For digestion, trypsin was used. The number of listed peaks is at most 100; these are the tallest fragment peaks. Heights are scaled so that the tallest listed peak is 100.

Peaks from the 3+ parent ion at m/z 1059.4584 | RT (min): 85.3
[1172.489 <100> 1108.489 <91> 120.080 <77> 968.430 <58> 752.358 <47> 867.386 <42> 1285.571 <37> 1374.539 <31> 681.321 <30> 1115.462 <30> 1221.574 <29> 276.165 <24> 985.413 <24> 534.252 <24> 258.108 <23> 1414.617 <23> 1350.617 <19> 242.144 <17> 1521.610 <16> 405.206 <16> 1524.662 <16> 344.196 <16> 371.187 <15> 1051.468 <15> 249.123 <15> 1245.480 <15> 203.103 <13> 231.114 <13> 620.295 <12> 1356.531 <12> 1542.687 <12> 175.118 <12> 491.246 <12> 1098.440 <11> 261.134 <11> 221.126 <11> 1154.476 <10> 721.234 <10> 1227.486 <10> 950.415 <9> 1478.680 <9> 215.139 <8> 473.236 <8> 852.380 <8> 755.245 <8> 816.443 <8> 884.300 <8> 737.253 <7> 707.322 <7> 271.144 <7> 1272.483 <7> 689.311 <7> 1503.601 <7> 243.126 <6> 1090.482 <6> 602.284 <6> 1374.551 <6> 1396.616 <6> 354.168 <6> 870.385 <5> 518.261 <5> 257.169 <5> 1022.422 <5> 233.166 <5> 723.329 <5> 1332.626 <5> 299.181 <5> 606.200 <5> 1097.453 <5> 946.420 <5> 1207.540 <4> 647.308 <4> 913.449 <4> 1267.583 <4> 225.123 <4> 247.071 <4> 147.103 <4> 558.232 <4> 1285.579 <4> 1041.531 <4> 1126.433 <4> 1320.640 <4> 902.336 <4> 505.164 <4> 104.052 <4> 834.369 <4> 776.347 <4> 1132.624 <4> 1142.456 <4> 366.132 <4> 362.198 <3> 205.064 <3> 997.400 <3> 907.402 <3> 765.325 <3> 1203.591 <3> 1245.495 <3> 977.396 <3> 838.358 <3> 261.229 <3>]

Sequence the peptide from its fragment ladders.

The precursor's neutral mass is 3175.353 Da, given m/z 1059.4584 and charge 3+.

y series, C-terminal end first, starting from the mass of water plus a proton (19.018):
y1 175.118: +156.100 = R
y2 276.165: +101.047 = T
y3 405.206: +129.041 = E
y4 534.252: +129.046 = E
y5 681.321: +147.069 = F
y6 752.358: +71.037 = A
y7 867.386: +115.028 = D
y8 968.430: +101.044 = T
y9 1115.462: +147.032 = M(+15.99)
y10 1172.489: +57.027 = G
y11 1285.571: +113.082 = L/I
y12 1414.617: +129.046 = E
y13 1542.687: +128.070 = Q
End of the y ladder to MH+: 1633.67 = a stretch that the mass alone does not identify

b series from the N-terminal end, starting value H+ (1.007):
b2 249.123: +248.116 = a gap that could be F + T
b4 491.246: +242.123 = a gap that could be E + L/I, or K + N
b5 620.295: +129.049 = E
b6 707.322: +87.027 = S
b7 870.385: +163.063 = Y
b8 985.413: +115.028 = D
b10 1245.495: +260.082 = a gap that could be E + M
b11 1374.539: +129.044 = E
b12 1521.610: +147.071 = F

The complement of y 1542.687 lies 113.07 from b 1521.610: L/I

That gives [gap 248.116][gap 242.123]ESYD[gap 260.082]EFLQELGM[+15.9949]TDAFEETR; these steps do not settle the rest. L is written for L/I.

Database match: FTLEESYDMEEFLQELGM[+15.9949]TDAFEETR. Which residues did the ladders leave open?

The gap of 248.116 is FT, calculated 248.116.
The gap of 242.123 is LE, calculated 242.127.
The gap of 260.082 is ME, calculated 260.083.
Its calculated mass is 3175.353 Da, and the precursor gives 3175.353.

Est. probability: 0.99
Peak labels: 1172.49 -> y10, 1108.49 -> y10-CH4SO, 120.08 -> immonium F, 968.43 -> y8, 752.36 -> y6, 867.39 -> y7, 1285.57 -> y11, 1374.54 -> b11, 681.32 -> y5, 1115.46 -> y9, 1221.57 -> y11-CH4SO, 276.17 -> y2, 985.41 -> b8, 534.25 -> y4, 258.11 -> internal QE, 1414.62 -> y12, 1350.62 -> y12-CH4SO, 1521.61 -> b12, 405.21 -> y3, 1524.66 -> y13-H2O, 344.20 -> b3-H2O, 1051.47 -> y9-CH4SO, 249.12 -> b2, 231.11 -> b2-H2O, 620.30 -> b5, 1356.53 -> b11-H2O, 1542.69 -> y13, 175.12 -> y1, 491.25 -> b4, 1098.44 -> b9-H2O, 221.13 -> a2, 1154.48 -> y10-H2O, 1227.49 -> b10-H2O, 950.42 -> y8-H2O, 1478.68 -> y13-CH4SO, 215.14 -> internal TL, 473.24 -> b4-H2O, 852.38 -> b7-H2O, 707.32 -> b6, 689.31 -> b6-H2O, 1503.60 -> b12-H2O, 602.28 -> b5-H2O, 1396.62 -> y12-H2O, 870.39 -> b7, 518.26 -> internal EFLQ, 1097.45 -> y9-H2O, 558.23 -> y9++, 104.05 -> immonium M, 366.13 -> internal SYD, 205.06 -> internal GM[+15.9949], 1245.50 -> b10